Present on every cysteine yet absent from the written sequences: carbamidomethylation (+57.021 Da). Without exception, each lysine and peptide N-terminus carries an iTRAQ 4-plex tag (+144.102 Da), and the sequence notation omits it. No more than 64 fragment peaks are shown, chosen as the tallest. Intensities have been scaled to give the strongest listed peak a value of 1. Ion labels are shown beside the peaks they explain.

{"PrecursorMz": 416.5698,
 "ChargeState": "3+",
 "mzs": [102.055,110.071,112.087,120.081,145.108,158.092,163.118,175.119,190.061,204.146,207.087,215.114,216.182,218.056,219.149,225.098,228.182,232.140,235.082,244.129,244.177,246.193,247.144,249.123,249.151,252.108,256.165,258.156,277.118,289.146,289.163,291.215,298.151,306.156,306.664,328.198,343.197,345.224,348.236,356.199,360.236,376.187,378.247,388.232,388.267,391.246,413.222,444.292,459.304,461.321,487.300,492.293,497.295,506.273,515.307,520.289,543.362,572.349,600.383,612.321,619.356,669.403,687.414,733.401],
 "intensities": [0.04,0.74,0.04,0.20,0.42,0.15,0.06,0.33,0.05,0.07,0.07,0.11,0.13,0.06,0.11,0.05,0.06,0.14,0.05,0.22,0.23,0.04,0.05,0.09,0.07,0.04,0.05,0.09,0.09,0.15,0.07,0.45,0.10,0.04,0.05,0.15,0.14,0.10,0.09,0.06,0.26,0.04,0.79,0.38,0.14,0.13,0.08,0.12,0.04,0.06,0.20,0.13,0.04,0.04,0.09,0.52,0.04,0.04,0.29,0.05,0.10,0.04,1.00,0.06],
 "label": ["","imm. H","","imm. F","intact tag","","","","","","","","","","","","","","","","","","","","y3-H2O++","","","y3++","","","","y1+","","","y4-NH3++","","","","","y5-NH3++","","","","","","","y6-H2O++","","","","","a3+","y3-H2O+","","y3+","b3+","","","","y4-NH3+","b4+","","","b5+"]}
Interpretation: FLDVNSHK, probability 60%; or FLDVNHSK, probability 25%
The order of two neighbouring residues is in doubt.

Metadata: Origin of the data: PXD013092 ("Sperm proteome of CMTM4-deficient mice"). Biological source: Mus musculus. The sample: material: sperm; itraq mix: Cmtm4 knockout and wild type. Enzyme used for proteolysis: trypsin. The spectra were recorded on Q Exactive.